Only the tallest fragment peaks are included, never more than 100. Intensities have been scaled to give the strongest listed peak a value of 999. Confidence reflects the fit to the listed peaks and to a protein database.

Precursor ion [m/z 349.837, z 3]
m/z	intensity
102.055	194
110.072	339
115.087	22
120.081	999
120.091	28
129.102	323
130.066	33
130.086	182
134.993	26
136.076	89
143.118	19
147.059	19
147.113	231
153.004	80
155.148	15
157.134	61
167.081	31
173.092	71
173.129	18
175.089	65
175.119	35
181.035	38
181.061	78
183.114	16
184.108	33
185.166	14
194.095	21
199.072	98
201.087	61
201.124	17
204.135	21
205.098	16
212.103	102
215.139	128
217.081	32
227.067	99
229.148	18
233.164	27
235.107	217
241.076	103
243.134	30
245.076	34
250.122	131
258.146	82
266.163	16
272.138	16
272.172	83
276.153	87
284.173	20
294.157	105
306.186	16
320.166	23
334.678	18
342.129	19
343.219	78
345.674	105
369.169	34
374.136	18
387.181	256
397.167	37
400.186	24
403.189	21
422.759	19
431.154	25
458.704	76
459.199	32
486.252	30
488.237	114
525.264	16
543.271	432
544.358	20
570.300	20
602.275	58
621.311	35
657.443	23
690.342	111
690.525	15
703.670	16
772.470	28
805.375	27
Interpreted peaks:
147.113: y1 +K
250.122: y2 +C
387.181: y3 +H
194.095: y3++
486.252: y4 +V
543.271: y5 +G
272.138: y5++
690.342: y6 +F
345.674: y6++
805.375: y7 +D
403.189: y7++
243.134: b2 +IE
129.102: y1-H2O
130.086: y1-NH3
369.169: y3-H2O
458.704: y8-H2O++
459.199: y8-NH3++
215.139: a2
205.098: int FG
217.081: int ED-CO
227.067: int ED-H2O
241.076: int HC
245.076: int ED
294.157: int GVH
397.167: int GVHC
102.055: immonium E
110.072: immonium H
120.081: immonium F
Peptide call: IEDFGVHCK
Confidence: high, 99%
Elemental formula: C46H70N12O14S
Monoisotopic mass: 1046.4855 Da
Matched intensity: 65%
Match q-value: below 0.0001
Source protein: COP9 signalosome complex subunit 5 (Cops5, O35864)
Species: Mus musculus
Measured neutral mass: 1046.489 Da
Order not fixed by the main ion series: I1-E2

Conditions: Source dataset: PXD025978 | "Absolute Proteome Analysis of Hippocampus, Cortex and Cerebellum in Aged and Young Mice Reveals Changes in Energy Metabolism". Sample source (organism): Mus musculus. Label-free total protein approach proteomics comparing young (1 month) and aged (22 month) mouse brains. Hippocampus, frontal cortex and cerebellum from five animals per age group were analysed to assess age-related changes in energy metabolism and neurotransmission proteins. Sample conditions: strain: C57BL/10J; extract: SDS lysate, MED FASP LysC and trypsin digest. The proteins were cleaved with trypsin. The spectra come from Q Exactive HF, and fragmentation was by HCD.